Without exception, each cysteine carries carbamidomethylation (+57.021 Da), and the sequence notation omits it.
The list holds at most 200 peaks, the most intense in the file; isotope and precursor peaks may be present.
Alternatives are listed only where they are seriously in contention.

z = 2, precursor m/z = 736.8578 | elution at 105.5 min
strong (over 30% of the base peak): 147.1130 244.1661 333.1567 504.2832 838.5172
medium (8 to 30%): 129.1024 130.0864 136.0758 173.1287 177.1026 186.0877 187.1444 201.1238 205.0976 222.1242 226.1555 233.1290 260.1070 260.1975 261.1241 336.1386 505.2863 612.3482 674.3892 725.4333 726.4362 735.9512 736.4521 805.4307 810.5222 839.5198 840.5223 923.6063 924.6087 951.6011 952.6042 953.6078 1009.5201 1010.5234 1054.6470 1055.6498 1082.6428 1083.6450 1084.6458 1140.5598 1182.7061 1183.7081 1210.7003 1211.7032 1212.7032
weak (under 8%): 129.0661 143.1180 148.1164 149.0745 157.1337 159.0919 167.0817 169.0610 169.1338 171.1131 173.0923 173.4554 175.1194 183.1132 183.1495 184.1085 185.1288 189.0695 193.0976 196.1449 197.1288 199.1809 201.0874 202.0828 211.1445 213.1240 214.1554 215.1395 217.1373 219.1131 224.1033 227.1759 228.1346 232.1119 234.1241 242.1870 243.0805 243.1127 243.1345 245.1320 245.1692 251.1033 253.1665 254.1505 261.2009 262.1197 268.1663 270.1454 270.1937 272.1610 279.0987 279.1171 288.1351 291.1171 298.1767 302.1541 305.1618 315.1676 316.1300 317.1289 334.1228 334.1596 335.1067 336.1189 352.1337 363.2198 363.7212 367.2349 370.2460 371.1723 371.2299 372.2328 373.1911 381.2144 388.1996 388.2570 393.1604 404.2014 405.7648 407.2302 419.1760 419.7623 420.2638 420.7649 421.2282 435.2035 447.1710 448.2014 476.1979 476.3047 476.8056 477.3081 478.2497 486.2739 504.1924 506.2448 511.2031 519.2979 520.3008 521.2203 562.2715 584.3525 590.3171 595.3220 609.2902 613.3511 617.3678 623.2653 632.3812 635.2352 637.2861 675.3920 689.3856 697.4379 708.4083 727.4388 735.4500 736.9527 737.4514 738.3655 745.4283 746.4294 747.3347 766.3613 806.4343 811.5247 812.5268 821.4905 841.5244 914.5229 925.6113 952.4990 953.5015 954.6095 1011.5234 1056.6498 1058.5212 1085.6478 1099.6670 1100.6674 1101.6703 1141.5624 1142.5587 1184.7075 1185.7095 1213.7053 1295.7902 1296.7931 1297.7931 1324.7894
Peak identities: 147.1130 y1 +K; 244.1661 y2 +P; 407.2302 y3 +Y; 504.2832 y4 +P; 617.3678 y5 +L; 674.3892 y6 +G; 805.4307 y7 +M; 952.4990 y8 +F; 1009.5201 y9 +G; 1140.5598 y10 +M; 205.0976 b2 +FG; 333.1567 b3 +Q; 521.2203 b5 +MG; 129.1024 y1-H2O; 130.0864 y1-NH3; 226.1555 y2-H2O; 486.2739 y4-H2O; 562.2715 y10-NH3^2; 316.1300 b3-NH3; 447.1710 b4-NH3; 504.1924 b5-NH3; 177.1026 a2; 305.1618 a3; 268.1663 internal GLP; 302.1541 internal MGL; 317.1289 internal GQM; 336.1386 internal MGF; 393.1604 internal GFMG; 136.0758 imm. Y; 148.1164 y1 iso1; 245.1692 y2 iso1; 334.1596 b3 iso1; 505.2863 y4 iso1; 675.3920 y6 iso1; 806.4343 y7 iso1; 953.5015 y8 iso1; 1010.5234 y9 iso1; 1011.5234 y9 iso2; 1141.5624 y10 iso1; 1142.5587 y10 iso2
Leading candidate: FGQMGFMGLPYPK
Match confidence: near certain, 99%
Alternative assignments: nothing close
Modified residues: none | Elemental formula: C70H101N15O16S2 | Monoisotopic mass: 1471.6992 Da | Mass error: +1.2 ppm | Matched intensity: 35% | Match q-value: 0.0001 | Protein: Rubredoxin (bcd, D5RDA0) | Species: Fusobacterium nucleatum | Observed mass: 1471.701 Da
Further peaks fit a co-eluting peptide: IRGVGELLLMQIK (2+, m/z 735.45): 260.1975 y2; 270.1937 b2; 388.2570 y3; 519.2979 y4; 612.3482 b6; 632.3812 y5; 725.4333 b7; 838.5172 b8; 951.6011 b9; 1082.6428 b10; 1210.7003 b11

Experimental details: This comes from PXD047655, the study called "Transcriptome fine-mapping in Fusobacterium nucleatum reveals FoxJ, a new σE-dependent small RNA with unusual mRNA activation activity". This one is from Fusobacterium nucleatum subsp. nucleatum ATCC 23726. Experimental condition: strain: ATCC 23726; material: cells; genome: NZ_CP028109.1. Proteins were cut into peptides with trypsin. Recorded with HCD fragmentation (instrument: Orbitrap Fusion).